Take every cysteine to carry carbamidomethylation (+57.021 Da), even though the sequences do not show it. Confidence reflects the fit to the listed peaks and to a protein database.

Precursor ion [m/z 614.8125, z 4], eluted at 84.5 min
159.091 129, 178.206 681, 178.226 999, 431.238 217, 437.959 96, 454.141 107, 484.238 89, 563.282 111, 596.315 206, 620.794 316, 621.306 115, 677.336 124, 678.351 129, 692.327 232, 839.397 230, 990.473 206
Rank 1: VFVHYTGWLLDGTKFDSSLDR (confidence 0.90)
Mods: none | Elemental formula: C114H166N28O33 | Monoisotopic mass: 2455.2172 Da | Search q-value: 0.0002 | Protein: Peptidyl-prolyl cis-trans isomerase FKBP4 (FKBP4, Q02790) | Protein's organism: Homo sapiens | Residues the ladder does not order: V1-W8, G12-T13, D16-R21
Annotation: imm W = 159.09; y8 2+ = 484.24; y10 2+ = 563.28; y11 2+ = 620.79; y12 2+ = 677.34; y6 = 692.33; y7 = 839.40; b8 = 990.47

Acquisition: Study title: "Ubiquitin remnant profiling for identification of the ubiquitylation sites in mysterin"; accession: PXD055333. The analysed material came from Homo sapiens. Sample details: strain: HEK293T; material: cells; genotype: mysterin RZ finger mutant (H4509A) overexpression; extract: K-ε-GG ubiquitin remnant peptide enrichment. The protease here was trypsin. For these measurements the instrument was Orbitrap Fusion Lumos and fragmentation was done by HCD.